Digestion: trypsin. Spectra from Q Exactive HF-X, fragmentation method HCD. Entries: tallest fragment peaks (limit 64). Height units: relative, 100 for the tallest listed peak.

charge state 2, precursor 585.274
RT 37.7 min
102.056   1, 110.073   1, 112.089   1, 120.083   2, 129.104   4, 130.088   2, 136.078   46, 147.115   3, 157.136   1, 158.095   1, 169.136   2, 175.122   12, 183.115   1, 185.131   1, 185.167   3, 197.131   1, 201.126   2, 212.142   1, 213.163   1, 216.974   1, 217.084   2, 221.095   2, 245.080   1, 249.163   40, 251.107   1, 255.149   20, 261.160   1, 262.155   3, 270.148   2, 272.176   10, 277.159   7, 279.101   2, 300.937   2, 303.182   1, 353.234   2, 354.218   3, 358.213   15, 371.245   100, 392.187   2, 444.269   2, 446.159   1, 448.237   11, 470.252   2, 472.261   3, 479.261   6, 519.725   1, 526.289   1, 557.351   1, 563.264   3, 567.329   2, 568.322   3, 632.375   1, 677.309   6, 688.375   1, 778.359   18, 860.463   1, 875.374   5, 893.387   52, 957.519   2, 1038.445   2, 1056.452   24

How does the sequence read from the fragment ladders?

The uncharged mass of the precursor at m/z 585.274 (2+) is 1168.533 Da.

y ladder as read from the C-terminus, with water plus a proton (19.018) as the base:
y1 175.122: +156.104 = R
y2 262.155: +87.033 = S
y3 448.237: +186.082 = W
y4 563.264: +115.027 = D
y5 677.309: +114.045 = N
y6 778.359: +101.050 = T
y7 893.387: +115.028 = D
y8 1056.452: +163.065 = Y
Step from the final y ion to the whole peptide (MH+): 113.09 = L/I

b-ion ladder, read starting at the N-terminus, from a single proton (1.007):
b2 277.159: +276.152 = a gap that fits L/I + Y (order open)
b3 392.187: +115.028 = D

The assignment is IYDTNDWSR, and calculation gives its mass as 1168.515 Da. The ladders do not distinguish L from I.

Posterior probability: 0.99
Peak labels: y1 = 175.122; y2 = 262.155; y3 = 448.237; y4 = 563.264; y5 = 677.309; y6 = 778.359; y7 = 893.387; y8 = 1056.452; b2 = 277.159; b3 = 392.187; y1-17 = 158.095; y7-18 = 875.374; y8-18 = 1038.445; y8-18^2+ = 519.725; a2 = 249.163; internal-DT = 217.084; internal-YD-28 = 251.107; internal-YD = 279.101; internal-DTND = 446.159; imm. R-17 = 112.089; imm. Y = 136.078